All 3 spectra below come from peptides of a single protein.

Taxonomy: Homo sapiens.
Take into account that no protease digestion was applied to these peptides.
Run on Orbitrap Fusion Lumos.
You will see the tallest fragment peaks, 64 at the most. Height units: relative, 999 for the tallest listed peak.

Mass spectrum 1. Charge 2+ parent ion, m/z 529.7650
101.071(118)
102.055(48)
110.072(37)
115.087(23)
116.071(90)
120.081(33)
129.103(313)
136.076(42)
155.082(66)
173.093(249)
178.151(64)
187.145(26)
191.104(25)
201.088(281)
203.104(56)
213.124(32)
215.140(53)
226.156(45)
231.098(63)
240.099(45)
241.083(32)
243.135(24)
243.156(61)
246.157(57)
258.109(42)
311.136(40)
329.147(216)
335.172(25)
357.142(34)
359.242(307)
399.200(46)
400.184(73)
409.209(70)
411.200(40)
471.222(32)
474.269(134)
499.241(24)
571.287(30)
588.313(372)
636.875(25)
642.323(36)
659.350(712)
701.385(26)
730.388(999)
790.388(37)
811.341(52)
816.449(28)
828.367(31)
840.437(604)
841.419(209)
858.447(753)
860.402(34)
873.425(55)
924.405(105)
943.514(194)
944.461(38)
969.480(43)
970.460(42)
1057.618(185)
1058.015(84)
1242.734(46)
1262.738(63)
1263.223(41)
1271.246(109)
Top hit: AEQAANDLRA (0.99)
Fragment matches:
246.157 → y2+
359.242 → y3+
474.269 → y4+
588.313 → y5+
659.350 → y6+
730.388 → y7+
858.447 → y8+
201.088 → b2+
329.147 → b3+
400.184 → b4+
471.222 → b5+
969.480 → b9+
571.287 → y5-NH3+
642.323 → y6-NH3+
840.437 → y8-H2O+
841.419 → y8-NH3+
970.460 → y9-NH3+
311.136 → b3-H2O+
173.093 → a2+
240.099 → int. EQ-H2O
258.109 → int. EQ
101.071 → imm(Q)
102.055 → imm(E)

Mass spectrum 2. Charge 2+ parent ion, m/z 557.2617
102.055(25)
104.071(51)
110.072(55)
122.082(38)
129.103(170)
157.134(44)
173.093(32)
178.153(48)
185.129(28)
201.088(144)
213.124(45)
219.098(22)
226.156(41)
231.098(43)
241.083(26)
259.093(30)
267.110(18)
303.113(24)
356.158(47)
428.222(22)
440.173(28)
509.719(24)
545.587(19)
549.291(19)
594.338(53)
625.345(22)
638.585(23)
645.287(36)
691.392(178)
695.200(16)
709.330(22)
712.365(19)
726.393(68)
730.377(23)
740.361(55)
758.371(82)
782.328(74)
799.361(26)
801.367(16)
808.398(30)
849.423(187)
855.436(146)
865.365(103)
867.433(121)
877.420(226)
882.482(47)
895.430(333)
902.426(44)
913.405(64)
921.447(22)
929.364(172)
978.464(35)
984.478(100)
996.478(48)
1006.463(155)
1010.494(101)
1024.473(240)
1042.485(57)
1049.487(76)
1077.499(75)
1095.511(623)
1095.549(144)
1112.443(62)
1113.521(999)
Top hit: EEETRIHEA (0.99)
Fragment matches:
219.098 → y2+
356.158 → y3+
625.345 → y5+
726.393 → y6+
855.436 → y7+
428.222 → y7++
984.478 → y8+
259.093 → b2+
645.287 → b5+
758.371 → b6+
895.430 → b7+
1024.473 → b8+
201.088 → y2-H2O+
241.083 → b2-H2O+
740.361 → b6-H2O+
877.420 → b7-H2O+
1006.463 → b8-H2O+
102.055 → a1+
231.098 → a2+
730.377 → a6+
867.433 → a7+
996.478 → a8+
1113.521 → precursor+
110.072 → imm(H)

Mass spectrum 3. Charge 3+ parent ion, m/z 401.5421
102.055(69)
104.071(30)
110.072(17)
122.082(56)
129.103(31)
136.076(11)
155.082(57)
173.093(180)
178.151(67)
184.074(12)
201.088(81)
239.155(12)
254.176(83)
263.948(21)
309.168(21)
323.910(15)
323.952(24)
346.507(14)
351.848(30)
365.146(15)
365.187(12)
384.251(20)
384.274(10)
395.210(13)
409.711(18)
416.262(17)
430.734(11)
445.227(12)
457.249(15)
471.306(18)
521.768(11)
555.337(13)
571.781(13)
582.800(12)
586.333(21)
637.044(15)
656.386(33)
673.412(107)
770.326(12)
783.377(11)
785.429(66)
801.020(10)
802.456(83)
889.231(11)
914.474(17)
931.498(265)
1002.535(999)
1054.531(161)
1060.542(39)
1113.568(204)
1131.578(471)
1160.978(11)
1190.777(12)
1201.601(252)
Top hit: AEAEETRGRLA (0.99)
Fragment matches:
416.262 → y4+
673.412 → y6+
802.456 → y7+
931.498 → y8+
1002.535 → y9+
1131.578 → y10+
201.088 → b2+
1113.568 → b10+
555.337 → y5-NH3+
656.386 → y6-NH3+
785.429 → y7-NH3+
914.474 → y8-NH3+
457.249 → y8-H2O++
770.326 → b7-NH3+
173.093 → a2+
102.055 → imm(E)

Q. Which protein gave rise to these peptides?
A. Myosin-14 (MYH14, Q7Z406).